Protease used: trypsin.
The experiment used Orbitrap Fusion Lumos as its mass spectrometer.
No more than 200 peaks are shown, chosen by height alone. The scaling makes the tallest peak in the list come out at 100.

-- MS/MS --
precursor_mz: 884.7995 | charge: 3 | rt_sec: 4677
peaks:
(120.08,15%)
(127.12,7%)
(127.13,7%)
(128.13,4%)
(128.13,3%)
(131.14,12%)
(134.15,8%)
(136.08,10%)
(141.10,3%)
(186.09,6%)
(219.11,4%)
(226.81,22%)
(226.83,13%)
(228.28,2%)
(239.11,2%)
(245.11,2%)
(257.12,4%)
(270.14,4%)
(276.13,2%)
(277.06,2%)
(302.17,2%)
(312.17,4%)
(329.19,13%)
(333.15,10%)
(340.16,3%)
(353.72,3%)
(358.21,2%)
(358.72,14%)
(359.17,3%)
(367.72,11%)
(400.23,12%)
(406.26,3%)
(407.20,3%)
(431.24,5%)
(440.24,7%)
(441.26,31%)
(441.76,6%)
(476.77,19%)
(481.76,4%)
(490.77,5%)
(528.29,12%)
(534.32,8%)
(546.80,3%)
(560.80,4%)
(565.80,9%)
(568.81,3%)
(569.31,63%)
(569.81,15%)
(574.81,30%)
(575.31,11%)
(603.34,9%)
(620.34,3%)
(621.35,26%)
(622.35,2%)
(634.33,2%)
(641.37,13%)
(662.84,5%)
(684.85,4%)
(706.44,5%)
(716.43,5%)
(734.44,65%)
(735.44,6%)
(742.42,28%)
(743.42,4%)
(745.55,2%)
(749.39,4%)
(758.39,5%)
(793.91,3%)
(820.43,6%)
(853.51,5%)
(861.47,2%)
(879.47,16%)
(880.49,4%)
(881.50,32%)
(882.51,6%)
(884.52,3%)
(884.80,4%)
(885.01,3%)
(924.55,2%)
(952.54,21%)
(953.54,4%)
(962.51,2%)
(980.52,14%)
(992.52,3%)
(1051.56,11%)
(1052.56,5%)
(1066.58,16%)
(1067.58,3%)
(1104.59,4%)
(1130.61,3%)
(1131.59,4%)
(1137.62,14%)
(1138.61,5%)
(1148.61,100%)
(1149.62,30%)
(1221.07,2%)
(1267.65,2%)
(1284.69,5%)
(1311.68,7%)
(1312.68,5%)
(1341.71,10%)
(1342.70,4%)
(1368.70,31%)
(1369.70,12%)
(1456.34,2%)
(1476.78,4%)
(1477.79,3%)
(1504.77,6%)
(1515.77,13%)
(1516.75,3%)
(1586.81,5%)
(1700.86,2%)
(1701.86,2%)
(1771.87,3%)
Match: [+304.2071]-TQSLFANAFGYPATHTIQAPGR, 99%
Formula: C114[13C]7H183N31[15N]2O34
Calculated monoisotopic mass: 2651.3781 Da
Share of listed intensity explained: 75%
Backbone bonds with an ion: 19 of 21
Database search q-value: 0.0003
Neutral mass: 2651.377 Da
Order not fixed by the main ion series: P20-R22
Interpreted peaks: 120.08 is imm(F) | 127.12 is reporter ion | 127.13 is reporter ion | 128.13 is reporter ion | 128.13 is reporter ion | 131.14 is reporter ion | 134.15 is reporter ion | 136.08 is imm(Y) | 186.09 is int(AN) | 219.11 is int(FA) | 239.11 is int(TH) | 257.12 is int(ANA) | 270.14 is int(PAT) | 276.13 is int(AFG) | 312.17 is y3-NH3+ | 329.19 is y3+ | 333.15 is int(FAN) | 340.16 is int(THT) | 400.23 is y4+ | 406.26 is b1+ | 407.20 is int(PATH) | 431.24 is y8-H2O++ | 440.24 is y8++ | 481.76 is y9-H2O++ | 490.77 is y9++ | 528.29 is y5+ | 534.32 is b2+ | 565.80 is y11-H2O++ | 574.81 is y11++ | 575.31 is y11++ 13C | 603.34 is b3-H2O+ | 621.35 is b3+ | 622.35 is b3+ 13C | 641.37 is y6+ | 684.85 is y13++ | 706.44 is a4+ | 716.43 is b4-H2O+ | 734.44 is b4+ | 735.44 is b4+ 13C | 742.42 is y7+ | 743.42 is y7+ 13C | 758.39 is y14++ | 793.91 is y15++ | 853.51 is a5+ | 861.47 is y8-H2O+ | 879.47 is y8+ | 881.50 is b5+ | 882.51 is b5+ 13C | 884.80 is precursor+++ | 952.54 is b6+ | 953.54 is b6+ 13C | 962.51 is y9-H2O+ | 980.52 is y9+ | 1051.56 is y10+ | 1052.56 is y10+ 13C | 1066.58 is b7+ | 1067.58 is b7+ 13C | 1130.61 is y11-H2O+ | 1131.59 is y11-NH3+ | 1137.62 is b8+ | 1148.61 is y11+ | 1149.62 is y11+ 13C | 1267.65 is b9-NH3+ | 1284.69 is b9+ | 1311.68 is y12+ | 1312.68 is y12+ 13C | 1341.71 is b10+ | 1342.70 is b10+ 13C | 1368.70 is y13+ | 1369.70 is y13+ 13C | 1476.78 is a11+ | 1477.79 is a11+ 13C | 1504.77 is b11+ | 1515.77 is y14+ | 1586.81 is y15+ | 1700.86 is y16+ | 1701.86 is y16+ 13C | 1771.87 is y17+